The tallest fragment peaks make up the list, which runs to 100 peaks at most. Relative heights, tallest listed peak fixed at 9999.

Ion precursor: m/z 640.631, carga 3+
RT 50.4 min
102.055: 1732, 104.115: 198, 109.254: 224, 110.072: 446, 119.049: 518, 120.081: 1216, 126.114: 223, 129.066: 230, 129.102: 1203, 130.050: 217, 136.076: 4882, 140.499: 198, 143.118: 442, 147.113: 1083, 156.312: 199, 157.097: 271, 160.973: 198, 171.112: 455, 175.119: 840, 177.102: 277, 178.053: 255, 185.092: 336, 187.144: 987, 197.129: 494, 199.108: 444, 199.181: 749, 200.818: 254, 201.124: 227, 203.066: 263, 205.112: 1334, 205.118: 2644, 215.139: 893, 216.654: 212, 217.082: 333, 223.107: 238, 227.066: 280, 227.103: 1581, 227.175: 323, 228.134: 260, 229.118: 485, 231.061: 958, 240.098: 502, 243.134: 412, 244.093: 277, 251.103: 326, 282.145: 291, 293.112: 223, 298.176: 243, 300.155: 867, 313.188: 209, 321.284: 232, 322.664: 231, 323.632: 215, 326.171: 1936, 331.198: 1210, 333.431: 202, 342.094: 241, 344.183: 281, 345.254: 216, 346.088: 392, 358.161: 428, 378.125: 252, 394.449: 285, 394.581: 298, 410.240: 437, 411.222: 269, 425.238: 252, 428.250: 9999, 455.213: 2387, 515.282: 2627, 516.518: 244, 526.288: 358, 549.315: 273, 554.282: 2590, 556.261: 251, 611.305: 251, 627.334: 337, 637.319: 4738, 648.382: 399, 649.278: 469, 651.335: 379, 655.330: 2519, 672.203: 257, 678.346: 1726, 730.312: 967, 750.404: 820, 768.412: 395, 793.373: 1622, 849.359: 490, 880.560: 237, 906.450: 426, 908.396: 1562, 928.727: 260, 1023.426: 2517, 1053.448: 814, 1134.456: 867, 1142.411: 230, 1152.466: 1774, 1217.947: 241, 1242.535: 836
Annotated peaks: 147.113 y1; 331.198 y3; 428.250 y4; 515.282 y5; 678.346 y6; 793.373 y7; 908.396 y8; 1023.426 y9; 1152.466 y10; 227.103 b2; 326.171 b3; 455.213 b4; 554.282 b5; 655.330 b6; 768.412 b7; 1242.535 b11; 129.102 y1-H2O; 313.188 y3-H2O; 157.097 y3-H2O++; 410.240 y4-H2O; 411.222 y4-NH3; 1134.456 y10-H2O; 637.319 b6-H2O; 750.404 b7-H2O; 199.108 a2; 298.176 a3; 526.288 a5; 627.334 a6; 185.092 SP internal; 187.144 TI-CO internal; 197.129 TI-H2O internal; 201.124 VT internal; 203.066 DD-CO internal; 215.139 TI internal; 223.107 YS-CO internal; 229.118 EV internal; 231.061 DD internal; 243.134 IE internal; 251.103 YS internal; 282.145 SPP internal; 344.183 TIE internal; 346.088 DDD internal; 358.161 EVE internal; 102.055 immonium E; 136.076 immonium Y
Best hit: PEVEVTIEDDDYSPPSK
Certainty: 0.99
PTMs: none
Chemical formula: C83H126N18O34
Calculated mass: 1918.8684 Da
Explained intensity: 72%
Backbone bonds with an ion: 14 of 16
Source protein: General transcription factor II-I (GTF2I, P78347)
Position in protein: 307-323
Neutral mass: 1918.871 Da
Residues the ladder does not order: P1-E2, P15-S16

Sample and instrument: The biological material was derived from Homo sapiens. Recorded for this sample: strain: U2OS; material: cells; method: Q Exactive HF; fraction: F1. Fragmented using HCD.